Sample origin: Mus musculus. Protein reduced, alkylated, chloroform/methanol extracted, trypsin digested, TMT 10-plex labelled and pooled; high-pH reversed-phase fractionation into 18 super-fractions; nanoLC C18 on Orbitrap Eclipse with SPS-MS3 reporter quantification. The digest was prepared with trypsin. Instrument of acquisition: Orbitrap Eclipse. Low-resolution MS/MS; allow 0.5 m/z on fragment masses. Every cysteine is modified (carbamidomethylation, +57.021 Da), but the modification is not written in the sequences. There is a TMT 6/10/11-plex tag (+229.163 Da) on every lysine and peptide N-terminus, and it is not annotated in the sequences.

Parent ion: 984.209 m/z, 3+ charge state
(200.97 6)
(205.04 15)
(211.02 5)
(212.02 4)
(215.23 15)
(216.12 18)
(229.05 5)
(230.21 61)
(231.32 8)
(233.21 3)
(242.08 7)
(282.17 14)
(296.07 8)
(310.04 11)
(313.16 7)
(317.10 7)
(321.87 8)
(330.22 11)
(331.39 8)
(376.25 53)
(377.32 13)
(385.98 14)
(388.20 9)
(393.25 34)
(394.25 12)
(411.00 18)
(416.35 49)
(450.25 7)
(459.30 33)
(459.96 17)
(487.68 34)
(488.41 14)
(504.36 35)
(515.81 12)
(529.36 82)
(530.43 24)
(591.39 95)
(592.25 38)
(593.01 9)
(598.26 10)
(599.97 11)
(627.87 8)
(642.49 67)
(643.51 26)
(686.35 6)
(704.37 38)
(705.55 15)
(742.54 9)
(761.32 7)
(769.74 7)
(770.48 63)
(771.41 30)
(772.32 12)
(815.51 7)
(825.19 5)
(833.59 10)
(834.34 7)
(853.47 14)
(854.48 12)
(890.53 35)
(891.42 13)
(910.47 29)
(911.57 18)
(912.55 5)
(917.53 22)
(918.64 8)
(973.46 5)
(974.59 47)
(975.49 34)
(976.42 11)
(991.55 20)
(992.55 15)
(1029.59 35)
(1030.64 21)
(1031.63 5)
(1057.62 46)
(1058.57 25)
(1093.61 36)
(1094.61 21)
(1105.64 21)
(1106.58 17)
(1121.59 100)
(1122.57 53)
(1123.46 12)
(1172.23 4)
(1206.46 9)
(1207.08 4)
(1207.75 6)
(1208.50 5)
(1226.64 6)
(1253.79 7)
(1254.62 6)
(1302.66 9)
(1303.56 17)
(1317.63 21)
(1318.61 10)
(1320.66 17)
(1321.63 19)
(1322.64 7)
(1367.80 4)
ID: WILQM(+15.99)GFPVITVNTNTGEISQK
Match probability: 0.99
Formula: C128[13C]8H218N30[15N]2O38S | Calculated mass: 2949.6040 Da | Share of listed intensity explained: 57% | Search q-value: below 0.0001 | From protein: Aminopeptidase N (Anpep, P97449) | Order not shown by the fragments: P8-V9, I10-V12, N13-T14
Peak assignments:
  376.25 y1
  377.32 y1+i
  388.20 a1
  416.35 b1
  459.30 b5(2+)
  504.36 y2
  529.36 b2
  530.43 b2+i
  591.39 y3
  592.25 y3+i
  642.49 b3
  643.51 b3+i
  704.37 y4
  705.55 y4+i
  742.54 a4
  770.48 b4
  771.41 b4+i
  815.51 y5-H2O
  833.59 y5
  890.53 y6
  891.42 y6+i
  917.53 b5
  918.64 b5+i
  974.59 b6
  975.49 b6+i
  991.55 y7
  992.55 y7+i
  1105.64 y8
  1106.58 y8+i
  1121.59 b7
  1122.57 b7+i
  1302.66 y10-H2O
  1317.63 b9
  1318.61 b9+i
  1320.66 y10